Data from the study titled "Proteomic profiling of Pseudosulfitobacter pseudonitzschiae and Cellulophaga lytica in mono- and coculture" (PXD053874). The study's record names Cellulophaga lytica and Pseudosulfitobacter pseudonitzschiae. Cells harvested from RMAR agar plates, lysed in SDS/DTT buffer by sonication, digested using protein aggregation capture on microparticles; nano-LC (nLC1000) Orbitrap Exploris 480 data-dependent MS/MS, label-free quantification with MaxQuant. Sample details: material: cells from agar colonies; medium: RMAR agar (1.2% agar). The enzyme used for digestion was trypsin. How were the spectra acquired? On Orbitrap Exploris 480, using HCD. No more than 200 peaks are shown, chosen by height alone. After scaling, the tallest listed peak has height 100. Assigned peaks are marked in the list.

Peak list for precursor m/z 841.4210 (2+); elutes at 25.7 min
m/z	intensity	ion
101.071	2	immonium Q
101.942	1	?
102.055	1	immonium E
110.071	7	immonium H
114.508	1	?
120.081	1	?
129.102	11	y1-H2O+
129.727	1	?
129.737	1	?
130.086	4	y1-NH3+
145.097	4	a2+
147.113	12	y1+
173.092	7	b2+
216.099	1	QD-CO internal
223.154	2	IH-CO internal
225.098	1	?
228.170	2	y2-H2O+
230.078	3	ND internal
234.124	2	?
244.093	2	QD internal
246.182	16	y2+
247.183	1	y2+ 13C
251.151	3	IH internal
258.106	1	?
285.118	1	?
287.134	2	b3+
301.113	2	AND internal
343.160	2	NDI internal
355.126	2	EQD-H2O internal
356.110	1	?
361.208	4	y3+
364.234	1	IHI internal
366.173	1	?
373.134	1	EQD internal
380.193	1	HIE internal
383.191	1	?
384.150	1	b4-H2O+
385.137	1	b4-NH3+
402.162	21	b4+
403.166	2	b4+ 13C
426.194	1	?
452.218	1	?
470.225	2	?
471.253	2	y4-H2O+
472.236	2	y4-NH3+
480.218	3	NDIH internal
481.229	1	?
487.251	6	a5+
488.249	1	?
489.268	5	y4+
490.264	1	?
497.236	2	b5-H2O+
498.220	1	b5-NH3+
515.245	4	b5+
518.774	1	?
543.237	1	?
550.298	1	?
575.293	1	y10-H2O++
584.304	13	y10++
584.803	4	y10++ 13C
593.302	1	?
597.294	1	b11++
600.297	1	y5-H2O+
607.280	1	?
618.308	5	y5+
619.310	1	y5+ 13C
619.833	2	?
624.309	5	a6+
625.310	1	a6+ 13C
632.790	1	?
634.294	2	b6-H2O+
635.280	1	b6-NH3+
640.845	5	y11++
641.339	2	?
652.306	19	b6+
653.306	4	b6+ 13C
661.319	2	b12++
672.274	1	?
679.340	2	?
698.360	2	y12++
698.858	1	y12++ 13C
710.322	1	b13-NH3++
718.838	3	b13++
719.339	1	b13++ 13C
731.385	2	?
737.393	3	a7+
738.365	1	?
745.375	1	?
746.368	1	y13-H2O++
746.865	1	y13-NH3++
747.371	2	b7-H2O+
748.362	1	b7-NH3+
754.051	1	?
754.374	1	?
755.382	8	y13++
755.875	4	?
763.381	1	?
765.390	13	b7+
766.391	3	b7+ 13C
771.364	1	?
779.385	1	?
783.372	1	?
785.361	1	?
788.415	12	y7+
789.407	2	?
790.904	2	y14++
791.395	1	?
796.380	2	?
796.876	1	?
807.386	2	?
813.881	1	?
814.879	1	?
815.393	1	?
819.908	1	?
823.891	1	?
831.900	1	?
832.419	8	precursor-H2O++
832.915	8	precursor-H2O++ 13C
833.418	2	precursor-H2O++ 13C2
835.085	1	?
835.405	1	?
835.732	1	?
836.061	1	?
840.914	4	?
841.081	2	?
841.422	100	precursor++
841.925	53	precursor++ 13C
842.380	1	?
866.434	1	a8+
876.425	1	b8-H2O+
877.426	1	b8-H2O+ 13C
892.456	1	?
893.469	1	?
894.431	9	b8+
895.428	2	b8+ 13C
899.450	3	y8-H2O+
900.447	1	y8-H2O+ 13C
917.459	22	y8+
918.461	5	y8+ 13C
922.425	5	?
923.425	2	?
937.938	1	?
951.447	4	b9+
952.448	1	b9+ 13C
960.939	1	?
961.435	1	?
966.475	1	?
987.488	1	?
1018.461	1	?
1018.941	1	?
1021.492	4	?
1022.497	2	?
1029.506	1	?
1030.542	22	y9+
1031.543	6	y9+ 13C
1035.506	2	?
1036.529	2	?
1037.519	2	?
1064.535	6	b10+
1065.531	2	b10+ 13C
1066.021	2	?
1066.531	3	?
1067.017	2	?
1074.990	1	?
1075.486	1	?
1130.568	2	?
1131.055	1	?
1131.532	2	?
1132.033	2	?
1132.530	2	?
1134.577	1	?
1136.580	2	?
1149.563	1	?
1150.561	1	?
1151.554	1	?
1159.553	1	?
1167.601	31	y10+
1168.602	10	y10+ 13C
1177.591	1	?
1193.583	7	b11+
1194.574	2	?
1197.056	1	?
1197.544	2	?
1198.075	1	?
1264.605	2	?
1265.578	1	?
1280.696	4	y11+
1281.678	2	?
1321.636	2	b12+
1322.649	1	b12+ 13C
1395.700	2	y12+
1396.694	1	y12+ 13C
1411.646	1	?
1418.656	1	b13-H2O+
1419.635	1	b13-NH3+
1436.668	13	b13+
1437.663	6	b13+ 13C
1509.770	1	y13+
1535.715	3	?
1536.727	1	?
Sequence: TANDIHIEGLEQDVK - 90%
PTMs: none
Monoisotopic mass: 1680.8319 Da
Error: -2.6 ppm
Intensity explained: 81%
Source protein: histidine kinase (Celly_0590, F0RAN2)
Protein's organism: Cellulophaga lytica
Stretches of unproven order: none